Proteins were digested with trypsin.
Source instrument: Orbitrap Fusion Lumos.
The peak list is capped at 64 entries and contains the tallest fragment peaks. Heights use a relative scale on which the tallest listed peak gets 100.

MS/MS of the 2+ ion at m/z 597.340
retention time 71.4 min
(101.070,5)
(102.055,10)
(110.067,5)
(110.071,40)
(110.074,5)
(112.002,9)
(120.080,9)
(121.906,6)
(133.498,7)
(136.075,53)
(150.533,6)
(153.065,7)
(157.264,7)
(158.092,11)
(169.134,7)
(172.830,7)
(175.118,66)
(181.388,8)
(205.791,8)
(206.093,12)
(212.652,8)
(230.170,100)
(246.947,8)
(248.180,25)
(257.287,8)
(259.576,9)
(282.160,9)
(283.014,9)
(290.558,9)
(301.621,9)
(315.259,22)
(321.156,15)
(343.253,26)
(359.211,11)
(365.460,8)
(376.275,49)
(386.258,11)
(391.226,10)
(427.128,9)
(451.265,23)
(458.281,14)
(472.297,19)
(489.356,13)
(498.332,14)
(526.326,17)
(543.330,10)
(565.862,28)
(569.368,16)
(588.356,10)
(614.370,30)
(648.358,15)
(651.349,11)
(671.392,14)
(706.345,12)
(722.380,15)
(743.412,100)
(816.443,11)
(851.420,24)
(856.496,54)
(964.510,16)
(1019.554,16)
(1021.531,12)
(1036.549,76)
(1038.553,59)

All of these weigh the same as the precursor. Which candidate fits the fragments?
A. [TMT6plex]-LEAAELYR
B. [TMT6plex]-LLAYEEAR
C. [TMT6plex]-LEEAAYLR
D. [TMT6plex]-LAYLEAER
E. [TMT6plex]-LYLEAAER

The peptide is [TMT6plex]-LEAAELYR (A). How many b and y ions does each candidate match? 12 for A, 4 for B, 8 for C, 4 for D and 4 for E.

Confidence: 99%
Assigned peaks:
102.055,immonium E
136.075,immonium Y
158.092,y1-NH3
175.118,y1
230.170,whole tag
315.259,a1
321.156,y2-NH3
343.253,b1
451.265,y3
472.297,b2
543.330,b3
614.370,b4
651.349,y5
722.380,y6
743.412,b5
851.420,y7
856.496,b6
1019.554,b7